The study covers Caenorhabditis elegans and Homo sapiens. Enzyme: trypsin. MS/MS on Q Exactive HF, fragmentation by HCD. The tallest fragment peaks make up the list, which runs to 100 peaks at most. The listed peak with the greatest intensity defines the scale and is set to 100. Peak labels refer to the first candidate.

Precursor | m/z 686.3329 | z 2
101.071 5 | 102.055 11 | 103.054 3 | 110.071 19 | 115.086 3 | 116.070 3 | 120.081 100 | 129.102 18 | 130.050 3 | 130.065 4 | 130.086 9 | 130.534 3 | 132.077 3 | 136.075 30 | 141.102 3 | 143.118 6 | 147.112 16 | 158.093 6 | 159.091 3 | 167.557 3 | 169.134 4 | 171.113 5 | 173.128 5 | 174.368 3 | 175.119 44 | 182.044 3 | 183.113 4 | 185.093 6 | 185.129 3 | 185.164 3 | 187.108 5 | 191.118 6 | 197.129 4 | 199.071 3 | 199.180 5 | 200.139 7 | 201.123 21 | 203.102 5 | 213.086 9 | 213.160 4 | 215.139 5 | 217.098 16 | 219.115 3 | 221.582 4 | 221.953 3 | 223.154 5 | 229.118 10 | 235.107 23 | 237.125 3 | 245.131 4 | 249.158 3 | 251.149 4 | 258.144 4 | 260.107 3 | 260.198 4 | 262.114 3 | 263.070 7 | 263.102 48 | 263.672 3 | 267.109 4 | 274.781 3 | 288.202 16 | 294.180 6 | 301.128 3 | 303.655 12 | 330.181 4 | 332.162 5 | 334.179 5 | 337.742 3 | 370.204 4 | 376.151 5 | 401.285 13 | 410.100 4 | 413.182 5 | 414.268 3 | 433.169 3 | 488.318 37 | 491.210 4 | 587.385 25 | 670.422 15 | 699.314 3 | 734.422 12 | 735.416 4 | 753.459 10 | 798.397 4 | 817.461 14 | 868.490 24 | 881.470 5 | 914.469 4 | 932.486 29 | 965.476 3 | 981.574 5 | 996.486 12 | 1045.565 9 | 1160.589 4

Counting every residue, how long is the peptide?
11 residues.

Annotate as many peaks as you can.
120.081 = imm. F; 158.093 = y1-NH3; 175.119 = y1; 235.107 = a2; 263.102 = b2; 288.202 = y2; 376.151 = internal-IDM(+15.99); 401.285 = y3; 488.318 = y4; 491.210 = b4; 587.385 = y5; 670.422 = y6-CH4SO; 734.422 = y6; 817.461 = y7-CH4SO; 932.486 = y8-CH4SO; 996.486 = y8; 1045.565 = y9-CH4SO; 1160.589 = y10-CH4SO

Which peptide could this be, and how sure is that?
#1 FDIDM(+15.99)M(+15.99)VSLLR, 0.99

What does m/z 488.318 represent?
The ion at m/z 488.318 is y4, corresponding to the last 4 residues (SLLR), charge 1+.